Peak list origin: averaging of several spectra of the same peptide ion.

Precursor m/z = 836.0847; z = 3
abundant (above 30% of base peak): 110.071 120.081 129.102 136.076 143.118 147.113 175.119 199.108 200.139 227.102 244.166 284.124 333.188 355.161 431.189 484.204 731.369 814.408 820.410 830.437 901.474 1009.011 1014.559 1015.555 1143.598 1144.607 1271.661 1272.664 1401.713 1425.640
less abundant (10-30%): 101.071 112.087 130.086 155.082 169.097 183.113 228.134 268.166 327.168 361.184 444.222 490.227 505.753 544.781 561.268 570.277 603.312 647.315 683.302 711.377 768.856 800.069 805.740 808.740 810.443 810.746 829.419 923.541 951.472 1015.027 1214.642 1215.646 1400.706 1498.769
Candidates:
1) FFDIC(cam)RGLPEGAEIAVQLEGER	firm, 99%
Mods: carbamidomethylation on C5 | Calculated mass: 2505.2322 Da | Cleavages seen: 12 of 21 | Protein: Beta sliding clamp (dnaN, P0A988) | Position in protein: 75-96 | Order not shown by the fragments: F1-P9, G20-E21
Peak labels:
- 101.071: immonium Q
- 112.087: immonium R-NH3
- 120.081: immonium F
- 175.119: y1+
- 268.166: int. GLP
- 284.124: int. PEG
- 355.161: int. PEGA
- 361.184: y3+
- 484.204: int. PEGAE
- 490.227: y4+
- 603.312: y5+
- 731.369: y6+
- 830.437: y7+
- 901.474: y8+
- 1009.011: b18++
- 1014.559: y9+
- 1015.555: y9+ isotope
- 1143.598: y10+
- 1144.607: y10+ isotope
- 1214.642: y11+
- 1215.646: y11+ isotope
- 1271.661: y12+
- 1272.664: y12+ isotope
- 1400.706: y13+
- 1401.713: y13+ isotope

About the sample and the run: This sample is of Escherichia coli origin. Frag. method: HCD.